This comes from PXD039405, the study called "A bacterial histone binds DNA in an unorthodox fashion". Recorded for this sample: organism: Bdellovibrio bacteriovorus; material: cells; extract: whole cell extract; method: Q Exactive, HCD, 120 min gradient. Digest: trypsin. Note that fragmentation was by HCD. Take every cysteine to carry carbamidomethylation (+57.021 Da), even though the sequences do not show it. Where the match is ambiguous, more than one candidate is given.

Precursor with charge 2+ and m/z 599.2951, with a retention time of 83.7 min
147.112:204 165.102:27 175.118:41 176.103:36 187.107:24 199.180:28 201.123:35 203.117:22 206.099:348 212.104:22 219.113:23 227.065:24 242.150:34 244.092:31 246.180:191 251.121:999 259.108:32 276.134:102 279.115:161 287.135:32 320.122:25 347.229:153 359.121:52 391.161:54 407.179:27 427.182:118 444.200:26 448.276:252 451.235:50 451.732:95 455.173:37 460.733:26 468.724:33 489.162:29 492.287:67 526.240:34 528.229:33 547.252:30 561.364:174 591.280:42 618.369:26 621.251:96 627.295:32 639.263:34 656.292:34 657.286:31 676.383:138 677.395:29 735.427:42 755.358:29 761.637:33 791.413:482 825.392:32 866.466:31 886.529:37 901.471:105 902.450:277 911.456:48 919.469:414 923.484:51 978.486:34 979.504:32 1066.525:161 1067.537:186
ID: MFQDDITTVK (very strong, 99%)
Molecular formula: C52H84N12O18S | Intensity explained: 65% | Bond coverage: 8 of 9 | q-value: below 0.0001 | Protein: Tryptophan 2,3-dioxygenase (kynA, Q6MM37) | Residues the ladder does not order: M1-F2
Ions assigned: 147.112 (y1), 246.180 (y2), 347.229 (y3), 448.276 (y4), 561.364 (y5), 676.383 (y6), 791.413 (y7), 919.469 (y8), 279.115 (b2), 407.179 (b3), 901.471 (y8-H2O), 902.450 (y8-NH3), 451.235 (y8-H2O²⁺), 451.732 (y8-NH3²⁺), 251.121 (a2), 201.123 (TV internal), 244.092 (QD internal), 276.134 (FQ internal), 359.121 (QDD internal), 391.161 (FQD internal)